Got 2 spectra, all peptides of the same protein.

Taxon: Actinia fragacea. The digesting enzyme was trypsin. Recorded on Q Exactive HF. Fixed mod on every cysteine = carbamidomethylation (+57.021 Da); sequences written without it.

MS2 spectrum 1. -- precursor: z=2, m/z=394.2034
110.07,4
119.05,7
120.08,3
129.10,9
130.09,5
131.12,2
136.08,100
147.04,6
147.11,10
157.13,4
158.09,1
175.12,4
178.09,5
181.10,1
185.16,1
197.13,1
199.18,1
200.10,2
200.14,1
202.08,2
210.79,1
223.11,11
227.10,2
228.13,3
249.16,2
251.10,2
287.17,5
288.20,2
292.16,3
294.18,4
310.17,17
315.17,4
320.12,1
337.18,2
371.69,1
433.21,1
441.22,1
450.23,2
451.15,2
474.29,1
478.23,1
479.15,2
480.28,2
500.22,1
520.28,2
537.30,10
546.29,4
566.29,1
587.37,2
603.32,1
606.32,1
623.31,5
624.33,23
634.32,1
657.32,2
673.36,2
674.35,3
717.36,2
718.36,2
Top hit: YSGGIYK
Conf.: secure, 99%
Fragment annotation: y1-18 = 129.10 | y1-17 = 130.09 | immonium Y = 136.08 | y1 = 147.11 | int. SGG = 202.08 | a2 = 223.11 | int. GGI = 228.13 | b2 = 251.10 | y2-18 = 292.16 | y2 = 310.17 | int. SGGI = 315.17 | a5 = 450.23 | b5 = 478.23 | y4 = 480.28 | y5-17 = 520.28 | y5 = 537.30 | y6-18 = 606.32 | y6 = 624.33

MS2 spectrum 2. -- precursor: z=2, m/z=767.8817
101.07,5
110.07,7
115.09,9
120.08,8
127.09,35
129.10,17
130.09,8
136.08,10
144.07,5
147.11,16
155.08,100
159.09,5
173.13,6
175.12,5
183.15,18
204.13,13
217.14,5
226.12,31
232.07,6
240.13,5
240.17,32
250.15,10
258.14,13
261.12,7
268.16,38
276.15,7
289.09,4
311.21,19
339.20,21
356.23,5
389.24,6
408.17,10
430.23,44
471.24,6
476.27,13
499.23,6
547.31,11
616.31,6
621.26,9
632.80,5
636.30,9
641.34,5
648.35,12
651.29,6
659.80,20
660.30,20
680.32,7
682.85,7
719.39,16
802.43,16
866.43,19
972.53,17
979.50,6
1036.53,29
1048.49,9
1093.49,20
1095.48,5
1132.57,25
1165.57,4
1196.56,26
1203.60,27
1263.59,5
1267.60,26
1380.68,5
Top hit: GPIACGIM[Oxidation]ATASLEK
Conf.: secure, 99%
Fragment annotation: a2 = 127.09 | y1-18 = 129.10 | y1-17 = 130.09 | y1 = 147.11 | b2 = 155.08 | int. AC = 232.07 | a3 = 240.17 | b3-18 = 250.15 | y2-18 = 258.14 | b3 = 268.16 | y2 = 276.15 | int. ACG = 289.09 | a4 = 311.21 | b4 = 339.20 | y3 = 389.24 | a5 = 471.24 | y4 = 476.27 | b5 = 499.23 | y5 = 547.31 | y6 = 648.35 | y7 = 719.39 | y8-64 = 802.43 | y8 = 866.43 | y10-64 = 972.53 | y9 = 979.50 | y10 = 1036.53 | y11-64 = 1132.57 | y11 = 1196.56 | y12-64 = 1203.60 | y12 = 1267.60 | y13 = 1380.68

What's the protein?
cathepsin X (LOC116298646, A0A6P8I3A7, Actinia tenebrosa).

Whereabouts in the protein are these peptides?
GPIACGIMATASLEK (204-218), YSGGIYK (219-225).

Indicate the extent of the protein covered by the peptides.
Together they cover 22 out of 298 residues (7%).